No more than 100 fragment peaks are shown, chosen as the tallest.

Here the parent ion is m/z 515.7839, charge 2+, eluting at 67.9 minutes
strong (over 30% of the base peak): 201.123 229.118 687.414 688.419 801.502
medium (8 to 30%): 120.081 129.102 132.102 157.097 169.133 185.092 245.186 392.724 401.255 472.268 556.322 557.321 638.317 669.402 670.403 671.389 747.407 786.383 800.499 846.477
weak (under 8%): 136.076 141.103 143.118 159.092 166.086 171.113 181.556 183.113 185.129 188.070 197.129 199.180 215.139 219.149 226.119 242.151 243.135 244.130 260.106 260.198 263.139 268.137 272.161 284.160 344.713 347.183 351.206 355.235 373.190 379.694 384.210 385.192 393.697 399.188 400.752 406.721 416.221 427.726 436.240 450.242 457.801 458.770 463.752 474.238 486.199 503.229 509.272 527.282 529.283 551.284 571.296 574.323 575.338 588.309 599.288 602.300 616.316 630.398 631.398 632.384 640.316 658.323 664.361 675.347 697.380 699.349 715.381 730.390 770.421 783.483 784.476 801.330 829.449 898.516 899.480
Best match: SPVDKMQLL
Posterior probability: 0.99
Chemical formula: C45H79N11O14S
Calculated monoisotopic mass: 1029.5529 Da
Precursor mass error: +0.4 ppm
Backbone bonds with an ion: 8 of 8
Protein: Trifunctional enzyme subunit alpha, mitochondrial (HADHA, P40939)
Protein positions: 501-509
Residues the ladder does not order: none
Ions assigned: 132.102 -> y1; 157.097 -> a2; 185.092 -> b2; 245.186 -> y2; 284.160 -> b3; 355.235 -> y3-H2O; 373.190 -> int(MQL); 393.697 -> b7²⁺; 399.188 -> b4; 450.242 -> b8²⁺; 463.752 -> y8-NH3²⁺; 472.268 -> y8²⁺; 474.238 -> int(VDKM); 503.229 -> int(DKMQ); 509.272 -> b5-H2O; 527.282 -> b5; 632.384 -> y5; 640.316 -> b6-H2O; 658.323 -> b6; 699.349 -> int(PVDKMQ); 747.407 -> y6; 786.383 -> b7; 829.449 -> y7-NH3; 846.477 -> y7

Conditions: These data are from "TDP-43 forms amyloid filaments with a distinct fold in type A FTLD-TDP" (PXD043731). Sample: Homo sapiens. The proteins were cleaved with chymotrypsin. For these measurements the instrument was Orbitrap Eclipse and fragmentation was done by HCD.